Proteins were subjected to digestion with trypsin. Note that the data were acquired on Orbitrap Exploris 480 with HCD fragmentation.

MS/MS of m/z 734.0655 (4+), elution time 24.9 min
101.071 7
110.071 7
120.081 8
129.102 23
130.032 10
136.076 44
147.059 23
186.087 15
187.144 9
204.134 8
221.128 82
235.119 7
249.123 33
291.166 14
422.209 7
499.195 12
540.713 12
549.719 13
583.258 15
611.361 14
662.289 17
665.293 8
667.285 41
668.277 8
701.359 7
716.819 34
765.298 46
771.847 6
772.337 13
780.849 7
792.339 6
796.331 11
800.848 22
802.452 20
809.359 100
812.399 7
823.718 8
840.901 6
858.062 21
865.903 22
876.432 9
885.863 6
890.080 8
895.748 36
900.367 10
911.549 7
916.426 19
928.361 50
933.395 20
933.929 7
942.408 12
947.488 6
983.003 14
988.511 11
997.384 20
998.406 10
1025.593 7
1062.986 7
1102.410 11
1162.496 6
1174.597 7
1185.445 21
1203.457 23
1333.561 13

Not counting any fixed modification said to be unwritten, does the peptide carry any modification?
Yes. On the peptide: propionamide on C8.

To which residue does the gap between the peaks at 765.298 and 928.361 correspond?
Measured gap 163.063 versus residue mass 163.063: a match to tyrosine (Y).

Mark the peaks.
101.071 -> imm(Q) | 110.071 -> imm(H) | 120.081 -> imm(F) | 129.102 -> y1-H2O | 136.076 -> imm(Y) | 186.087 -> internal GQ | 204.134 -> y2 | 291.166 -> y3 | 422.209 -> y4 | 662.289 -> b5 | 665.293 -> y6 | 667.285 -> y12^2 | 716.819 -> y13^2 | 765.298 -> b6 | 771.847 -> y14-H2O^2 | 772.337 -> y14-NH3^2 | 780.849 -> y14^2 | 792.339 -> b13-NH3^2 | 796.331 -> y7 | 800.848 -> b13^2 | 809.359 -> y15^2 | 865.903 -> y16^2 | 900.367 -> a7 | 916.426 -> y17^2 | 928.361 -> b7 | 933.395 -> y8 | 1102.410 -> b8 | 1162.496 -> y10 | 1185.445 -> b9-H2O | 1203.457 -> b9 | 1333.561 -> y12

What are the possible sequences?
* RFNEDCYC(pam)TIGQVGNTQHMNEMSGK: very likely

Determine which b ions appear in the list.
b5, b6, b7, b8, b9 and b13.

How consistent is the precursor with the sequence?
That is an error of -1.1 ppm, since the calculated m/z is 734.0663.